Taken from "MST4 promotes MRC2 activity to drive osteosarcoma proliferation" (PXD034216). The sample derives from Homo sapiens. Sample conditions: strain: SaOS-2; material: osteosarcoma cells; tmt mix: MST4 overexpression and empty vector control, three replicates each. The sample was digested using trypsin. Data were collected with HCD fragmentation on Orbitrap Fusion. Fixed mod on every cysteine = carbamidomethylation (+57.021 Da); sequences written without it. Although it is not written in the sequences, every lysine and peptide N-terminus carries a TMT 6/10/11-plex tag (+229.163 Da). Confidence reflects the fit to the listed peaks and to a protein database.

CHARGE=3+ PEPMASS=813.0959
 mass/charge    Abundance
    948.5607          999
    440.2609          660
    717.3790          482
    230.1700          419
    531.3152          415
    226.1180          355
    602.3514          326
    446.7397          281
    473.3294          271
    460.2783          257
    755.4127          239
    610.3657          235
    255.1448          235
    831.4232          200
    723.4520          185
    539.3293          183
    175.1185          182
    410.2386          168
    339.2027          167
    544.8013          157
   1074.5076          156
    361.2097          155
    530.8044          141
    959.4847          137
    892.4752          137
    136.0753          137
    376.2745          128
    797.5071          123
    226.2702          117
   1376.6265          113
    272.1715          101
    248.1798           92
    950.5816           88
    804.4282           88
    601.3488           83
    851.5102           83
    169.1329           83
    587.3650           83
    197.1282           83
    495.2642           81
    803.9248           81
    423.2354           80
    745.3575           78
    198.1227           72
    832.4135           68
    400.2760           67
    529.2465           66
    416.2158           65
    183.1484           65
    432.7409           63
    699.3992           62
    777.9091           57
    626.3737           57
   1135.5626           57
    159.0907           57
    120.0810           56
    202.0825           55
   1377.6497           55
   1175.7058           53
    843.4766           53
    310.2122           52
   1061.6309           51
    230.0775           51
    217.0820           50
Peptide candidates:
- MVAADNQDTSNLPQLAVPAPR, 99%
Chemical formula: C101[13C]4H174N29[15N]O34S
Protein's organism: Homo sapiens
Neutral mass: 2436.266 Da
Matched peaks:
y1 +R	175.1185
y2 +P	272.1715
y4 +PA	440.2609
y5 +V	539.3293
y6 +A	610.3657
y7 +L	723.4520
y8 +Q	851.5102
y9 +P	948.5607
y15++	803.9248
b1 +M	361.2097
b2 +V	460.2783
b3 +A	531.3152
b4 +A	602.3514
b5 +D	717.3790
b6 +N	831.4232
b7 +Q	959.4847
b8 +D	1074.5076
b11 +TSN	1376.6265
y2-NH3	255.1448
y4-NH3	423.2354
internal-VP-CO	169.1329
internal-VP	197.1282
internal-PQ-CO	198.1227
internal-SN	202.0825
internal-DT	217.0820
internal-PQ	226.1180
internal-DN	230.0775
internal-LPQ	339.2027
internal-PQLA	410.2386
internal-TSNL	416.2158
cleaved tag	230.1700
y15++ iso1	804.4282